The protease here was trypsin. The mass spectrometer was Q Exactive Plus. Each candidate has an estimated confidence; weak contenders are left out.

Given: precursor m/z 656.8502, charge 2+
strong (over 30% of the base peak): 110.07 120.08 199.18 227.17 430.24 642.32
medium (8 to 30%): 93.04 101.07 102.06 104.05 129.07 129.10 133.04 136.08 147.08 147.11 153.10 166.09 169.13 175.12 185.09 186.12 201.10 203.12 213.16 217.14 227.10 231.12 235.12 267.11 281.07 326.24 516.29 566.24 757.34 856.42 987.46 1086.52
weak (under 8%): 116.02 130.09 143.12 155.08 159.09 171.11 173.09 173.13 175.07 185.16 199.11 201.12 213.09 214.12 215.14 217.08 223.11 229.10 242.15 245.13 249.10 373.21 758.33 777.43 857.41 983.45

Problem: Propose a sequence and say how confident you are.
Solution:
* ILVMVDPDAPSR (confidence 99%)

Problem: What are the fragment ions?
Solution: 104.05 = imm(M); 175.12 = y1+; 199.18 = a2+; 227.17 = b2+; 326.24 = b3+; 430.24 = y4+; 642.32 = y6+; 757.34 = y7+; 856.42 = y8+; 987.46 = y9+; 1086.52 = y10+

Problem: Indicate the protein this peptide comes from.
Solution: Phosphatidylethanolamine binding protein 4 (PEBP4, A0AC11EVX7), residues 113 to 124; it is shared, with other genes numbering 1.

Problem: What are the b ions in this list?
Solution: b2 and b3.

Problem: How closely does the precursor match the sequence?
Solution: +0.1 ppm, based on a calculated m/z of 656.8501.